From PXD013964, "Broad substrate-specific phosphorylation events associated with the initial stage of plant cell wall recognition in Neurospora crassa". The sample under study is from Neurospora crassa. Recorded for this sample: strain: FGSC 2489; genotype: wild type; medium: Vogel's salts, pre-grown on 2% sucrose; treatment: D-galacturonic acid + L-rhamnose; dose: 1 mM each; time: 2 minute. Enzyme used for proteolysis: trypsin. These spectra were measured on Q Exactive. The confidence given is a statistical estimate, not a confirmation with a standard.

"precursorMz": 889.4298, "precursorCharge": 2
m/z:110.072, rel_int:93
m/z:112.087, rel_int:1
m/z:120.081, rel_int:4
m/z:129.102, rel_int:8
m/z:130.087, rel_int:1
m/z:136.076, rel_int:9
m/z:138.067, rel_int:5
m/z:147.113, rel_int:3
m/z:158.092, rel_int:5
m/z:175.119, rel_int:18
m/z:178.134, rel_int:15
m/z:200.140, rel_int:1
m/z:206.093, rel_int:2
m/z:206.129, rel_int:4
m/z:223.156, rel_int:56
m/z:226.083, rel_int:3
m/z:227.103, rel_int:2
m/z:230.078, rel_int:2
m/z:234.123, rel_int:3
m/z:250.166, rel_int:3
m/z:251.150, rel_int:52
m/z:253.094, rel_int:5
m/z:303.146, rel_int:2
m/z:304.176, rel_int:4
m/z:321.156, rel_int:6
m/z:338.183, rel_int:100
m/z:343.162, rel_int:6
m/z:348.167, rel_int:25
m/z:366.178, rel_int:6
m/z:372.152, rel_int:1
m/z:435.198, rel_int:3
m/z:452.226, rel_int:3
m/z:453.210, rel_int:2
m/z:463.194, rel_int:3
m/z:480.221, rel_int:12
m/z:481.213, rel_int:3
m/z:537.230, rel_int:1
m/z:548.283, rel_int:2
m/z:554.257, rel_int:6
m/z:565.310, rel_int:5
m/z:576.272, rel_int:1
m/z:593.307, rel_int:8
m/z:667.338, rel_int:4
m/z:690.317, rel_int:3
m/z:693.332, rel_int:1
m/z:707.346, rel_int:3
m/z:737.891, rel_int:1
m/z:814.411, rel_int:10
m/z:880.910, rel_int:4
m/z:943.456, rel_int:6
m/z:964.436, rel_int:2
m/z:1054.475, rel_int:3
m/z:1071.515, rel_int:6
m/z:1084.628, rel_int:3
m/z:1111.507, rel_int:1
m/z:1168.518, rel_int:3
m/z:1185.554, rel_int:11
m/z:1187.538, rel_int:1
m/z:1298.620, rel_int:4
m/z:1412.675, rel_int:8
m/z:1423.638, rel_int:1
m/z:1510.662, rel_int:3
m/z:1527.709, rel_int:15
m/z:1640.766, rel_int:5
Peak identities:
175.119 → y1 +R
338.183 → y2 +Y
453.210 → y3 +D
554.257 → y4 +T
667.338 → y5 +L
814.411 → y6 +F
943.456 → y7 +E
1071.515 → y8 +Q
1185.554 → y9 +N
1412.675 → y11 +NL
1527.709 → y12 +D
251.150 → b2 +HL
366.178 → b3 +D
480.221 → b4 +N
593.307 → b5 +L
707.346 → b6 +N
1111.507 → b9 +QEF
158.092 → y1-NH3
321.156 → y2-NH3
435.198 → y3-H2O
537.230 → y4-NH3
1054.475 → y8-NH3
1168.518 → y9-NH3
348.167 → b3-H2O
463.194 → b4-NH3
576.272 → b5-NH3
690.317 → b6-NH3
1423.638 → b12-NH3
223.156 → a2
452.226 → a4
565.310 → a5
880.910 → precursor-NH3²⁺
230.078 → int. DN
343.162 → int. LDN
372.152 → int. NQE
110.072 → H immonium
112.087 → R-NH3 immonium
120.081 → F immonium
136.076 → Y immonium
Putative peptide: HLDNLNQEFLTDYR
ID confidence: 0.99
Also possible: none
Mods: none
Formula: C78H116N22O26
Bonds covered: 12 of 13
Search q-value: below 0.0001
Neutral mass: 1776.845 Da
Order not shown by the fragments: H1-L2